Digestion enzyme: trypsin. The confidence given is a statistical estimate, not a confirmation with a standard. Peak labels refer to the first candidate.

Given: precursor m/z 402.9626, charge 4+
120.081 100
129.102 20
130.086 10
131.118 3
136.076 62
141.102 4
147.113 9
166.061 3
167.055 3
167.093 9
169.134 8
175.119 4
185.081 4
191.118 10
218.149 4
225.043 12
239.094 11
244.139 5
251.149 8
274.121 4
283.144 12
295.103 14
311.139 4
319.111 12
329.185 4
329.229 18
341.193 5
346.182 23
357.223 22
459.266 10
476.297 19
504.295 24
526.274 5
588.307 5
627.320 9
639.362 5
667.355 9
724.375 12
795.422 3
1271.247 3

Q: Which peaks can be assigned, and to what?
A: {"y1 +K": 147.113, "y2 +H[Carbamidomethyl]": 341.193, "y4 +NA": 526.274, "y5 +T": 627.320, "y6 +P": 724.375, "y7 +A": 795.422, "b2 +RS": 244.139, "b3 +I": 357.223, "b4 +F": 504.295, "b5 +Y": 667.355, "y1-H2O": 129.102, "y1-NH3": 130.086, "a3": 329.229, "a4": 476.297, "a5": 639.362, "int. FY-CO": 283.144, "int. FY": 311.139, "immonium F": 120.081, "immonium Y": 136.076}

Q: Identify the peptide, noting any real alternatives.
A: RSIFYFAPTNAH[Carbamidomethyl]K
Conf.: 0.90
Not ruled out: none

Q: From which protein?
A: HP0268 domain-containing protein (B0X56_02555, A0A024C420, Helicobacter pylori), residues 31 to 43; the same sequence is also encoded elsewhere (other genes: 11).

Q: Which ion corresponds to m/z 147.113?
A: m/z 147.113 is identified as y1, representing the last residue (K), charge 1+.

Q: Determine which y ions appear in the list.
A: y1, y2, y4, y5, y6 and y7.